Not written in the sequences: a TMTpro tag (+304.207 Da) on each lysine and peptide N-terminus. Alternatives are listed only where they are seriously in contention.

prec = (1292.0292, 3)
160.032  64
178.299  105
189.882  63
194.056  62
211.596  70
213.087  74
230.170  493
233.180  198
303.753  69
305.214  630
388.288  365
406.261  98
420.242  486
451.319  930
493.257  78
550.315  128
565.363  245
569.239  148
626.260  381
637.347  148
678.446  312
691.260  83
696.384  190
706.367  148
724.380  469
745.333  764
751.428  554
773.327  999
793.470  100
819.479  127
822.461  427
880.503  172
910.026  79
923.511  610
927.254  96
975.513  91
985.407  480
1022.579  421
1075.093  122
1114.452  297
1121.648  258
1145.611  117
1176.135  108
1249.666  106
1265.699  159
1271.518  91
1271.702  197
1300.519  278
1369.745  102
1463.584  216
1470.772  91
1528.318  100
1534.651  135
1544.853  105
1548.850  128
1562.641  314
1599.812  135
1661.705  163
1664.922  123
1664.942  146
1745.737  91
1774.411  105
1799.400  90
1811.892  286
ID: TGSSSPPGGLSKPGSQLDSM(ox)LGSLQSDLNK, confident, 99%
Modifications: oxidation on M20
Monoisotopic mass: 3873.0611 Da
Error: +1.2 ppm
Share of listed intensity explained: 30%
Bonds covered: 14 of 29
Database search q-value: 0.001
From protein: Paxillin (Pxn, Q8VI36)
Species: Mus musculus
Fragment ions: intact tag 305.214, b1 406.261, y1 451.319, b3 550.315, y2 565.363, b4 637.347, y3 678.446, a5 696.384, b5-H2O 706.367, b5 724.380, y4 793.470, y5 880.503, b8 975.513, y7 1121.648, b10 1145.611, y9 1265.699, y12-CH4SO 1548.850, b12 1664.942

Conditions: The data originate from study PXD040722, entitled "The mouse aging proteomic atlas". Biological source: Mus musculus. Sample details: strain: C57BL/6J; genotype: wild type; mixed in run: ages 6, 15, 24 and 30 months. The peptides result from digestion with trypsin. MS instrument: Orbitrap Fusion Lumos.